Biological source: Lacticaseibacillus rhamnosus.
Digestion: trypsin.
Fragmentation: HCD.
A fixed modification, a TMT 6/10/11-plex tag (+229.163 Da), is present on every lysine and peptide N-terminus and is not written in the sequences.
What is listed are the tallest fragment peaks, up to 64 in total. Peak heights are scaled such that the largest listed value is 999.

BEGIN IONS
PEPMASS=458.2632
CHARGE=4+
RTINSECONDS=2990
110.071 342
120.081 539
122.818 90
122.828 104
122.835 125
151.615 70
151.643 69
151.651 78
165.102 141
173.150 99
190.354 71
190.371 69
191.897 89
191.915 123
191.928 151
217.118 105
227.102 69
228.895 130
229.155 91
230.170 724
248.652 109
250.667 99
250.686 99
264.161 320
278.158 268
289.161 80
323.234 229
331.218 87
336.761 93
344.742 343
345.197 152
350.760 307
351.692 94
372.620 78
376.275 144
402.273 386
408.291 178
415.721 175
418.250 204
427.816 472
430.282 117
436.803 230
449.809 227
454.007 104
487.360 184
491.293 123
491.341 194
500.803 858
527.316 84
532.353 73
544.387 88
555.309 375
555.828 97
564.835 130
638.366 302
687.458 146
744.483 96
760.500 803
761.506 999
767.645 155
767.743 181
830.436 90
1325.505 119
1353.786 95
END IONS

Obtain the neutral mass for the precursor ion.
Result 1829.024 Da; calc: (m/z − 1.00728) × 4.

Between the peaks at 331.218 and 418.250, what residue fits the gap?
The observed gap, 87.032, agrees with the residue mass of serine (S), 87.032.

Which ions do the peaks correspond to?
immonium H (110.071), immonium F (120.081), intact tag (230.170), b3^2 (278.158), y3^2 (323.234), b1 (331.218), b4^2 (351.692), y1 (376.275), b5^2 (415.721), b2 (418.250), precursor-NH3^4 (454.007), y6^2 (500.803), a3 (527.316), b3 (555.309), y7-H2O^2 (555.828), y7^2 (564.835), y8^2 (638.366), b5 (830.436)

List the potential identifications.
TSHFQPEELRK - 99%